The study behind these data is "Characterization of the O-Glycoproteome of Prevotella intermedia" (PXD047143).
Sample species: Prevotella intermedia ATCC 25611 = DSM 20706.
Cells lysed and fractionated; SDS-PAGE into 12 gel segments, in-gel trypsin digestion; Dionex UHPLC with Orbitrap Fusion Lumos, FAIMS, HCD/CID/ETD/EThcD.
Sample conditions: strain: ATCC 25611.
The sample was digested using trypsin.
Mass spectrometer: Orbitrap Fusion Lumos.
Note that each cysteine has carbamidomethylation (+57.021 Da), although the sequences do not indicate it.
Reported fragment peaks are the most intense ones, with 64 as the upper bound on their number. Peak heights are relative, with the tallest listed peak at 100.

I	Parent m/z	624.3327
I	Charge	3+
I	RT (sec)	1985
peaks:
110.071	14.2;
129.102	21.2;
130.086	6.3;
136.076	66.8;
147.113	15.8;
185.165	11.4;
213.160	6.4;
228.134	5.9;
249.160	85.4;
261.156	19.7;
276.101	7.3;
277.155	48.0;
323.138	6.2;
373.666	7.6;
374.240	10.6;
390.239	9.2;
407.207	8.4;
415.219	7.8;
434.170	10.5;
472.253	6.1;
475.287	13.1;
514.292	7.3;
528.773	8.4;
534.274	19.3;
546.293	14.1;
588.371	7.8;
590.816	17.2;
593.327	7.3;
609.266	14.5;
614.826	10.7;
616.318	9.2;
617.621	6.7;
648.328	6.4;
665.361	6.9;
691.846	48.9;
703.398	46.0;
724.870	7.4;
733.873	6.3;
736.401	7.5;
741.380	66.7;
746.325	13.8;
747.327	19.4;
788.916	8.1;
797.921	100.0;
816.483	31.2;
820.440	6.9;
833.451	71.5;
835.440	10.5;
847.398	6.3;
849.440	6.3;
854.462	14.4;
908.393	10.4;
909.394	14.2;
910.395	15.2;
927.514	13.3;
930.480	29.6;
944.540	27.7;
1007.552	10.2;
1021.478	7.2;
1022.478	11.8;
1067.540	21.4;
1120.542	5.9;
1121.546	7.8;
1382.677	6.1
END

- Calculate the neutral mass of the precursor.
  1869.976 Da, calculated as (m/z − 1.00728) × 3.

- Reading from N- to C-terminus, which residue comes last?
  The residue is lysine (K).

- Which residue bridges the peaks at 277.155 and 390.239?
  Observed difference: 113.084. Matching residue: leucine or isoleucine (L/I). Residue mass: 113.084.

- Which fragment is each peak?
  - 110.071: imm. H
- 129.102: y1-H2O
- 130.086: y1-NH3
- 136.076: imm. Y
- 147.113: y1
- 185.165: internal-LV-CO
- 213.160: internal-LV
- 249.160: a2
- 277.155: b2
- 390.239: b3
- 415.219: internal-LVSD
- 534.274: y9(2+)
- 590.816: y10(2+)
- 648.328: y11(2+)
- 691.846: y12(2+)
- 741.380: y13(2+)
- 788.916: y14-H2O(2+)
- 797.921: y14(2+)
- 854.462: y15(2+)
- 930.480: y8
- 1067.540: y9
- 1382.677: y12

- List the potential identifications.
  YLLVSDIHGCRPALEK, probability 99%
Probably mixed in: ASM(ox)QIDLTINK/2 at m/z 625.33, with y2 261.156, y3 374.240, b4 434.170, y4 475.287, y5 588.371, y6 703.398, y7 816.483, y8 944.540